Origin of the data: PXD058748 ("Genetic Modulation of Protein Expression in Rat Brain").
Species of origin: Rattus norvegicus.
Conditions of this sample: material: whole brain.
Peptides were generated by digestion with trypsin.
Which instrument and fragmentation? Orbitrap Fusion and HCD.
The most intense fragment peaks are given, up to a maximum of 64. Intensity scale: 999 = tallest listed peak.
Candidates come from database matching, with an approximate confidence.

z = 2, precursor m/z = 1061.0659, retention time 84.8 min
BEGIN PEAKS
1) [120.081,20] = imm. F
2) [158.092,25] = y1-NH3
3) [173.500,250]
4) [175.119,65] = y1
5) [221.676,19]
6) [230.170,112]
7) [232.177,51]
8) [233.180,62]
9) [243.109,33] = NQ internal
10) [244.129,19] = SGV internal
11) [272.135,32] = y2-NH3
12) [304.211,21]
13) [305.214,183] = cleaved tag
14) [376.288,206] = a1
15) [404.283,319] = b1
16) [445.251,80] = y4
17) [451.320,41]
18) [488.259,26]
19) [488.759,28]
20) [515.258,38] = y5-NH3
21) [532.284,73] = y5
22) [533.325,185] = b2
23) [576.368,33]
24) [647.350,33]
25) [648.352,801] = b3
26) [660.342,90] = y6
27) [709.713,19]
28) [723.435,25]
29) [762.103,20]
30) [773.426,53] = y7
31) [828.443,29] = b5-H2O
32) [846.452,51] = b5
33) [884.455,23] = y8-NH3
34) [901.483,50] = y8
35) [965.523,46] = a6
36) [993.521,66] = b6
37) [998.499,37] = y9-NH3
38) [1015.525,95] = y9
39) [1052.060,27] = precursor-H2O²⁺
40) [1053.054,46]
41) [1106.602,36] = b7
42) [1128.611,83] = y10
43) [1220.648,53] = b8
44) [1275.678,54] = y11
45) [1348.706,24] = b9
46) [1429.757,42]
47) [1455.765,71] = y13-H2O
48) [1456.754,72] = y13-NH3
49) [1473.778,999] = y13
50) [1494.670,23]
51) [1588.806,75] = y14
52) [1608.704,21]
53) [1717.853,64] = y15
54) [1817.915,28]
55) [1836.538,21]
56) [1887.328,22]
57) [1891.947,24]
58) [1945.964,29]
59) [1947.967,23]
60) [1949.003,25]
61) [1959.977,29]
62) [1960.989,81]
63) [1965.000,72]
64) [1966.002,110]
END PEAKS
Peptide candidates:
1) (+304.21)-VEDPTFLNQLQSGVNR - 99%
Mods: a TMTpro tag on the N-terminus | Calculated mass: 2120.1187 Da | Precursor error: -0.7 ppm | Backbone bonds with an ion: 12 of 15 | Measured neutral mass: 2120.117 Da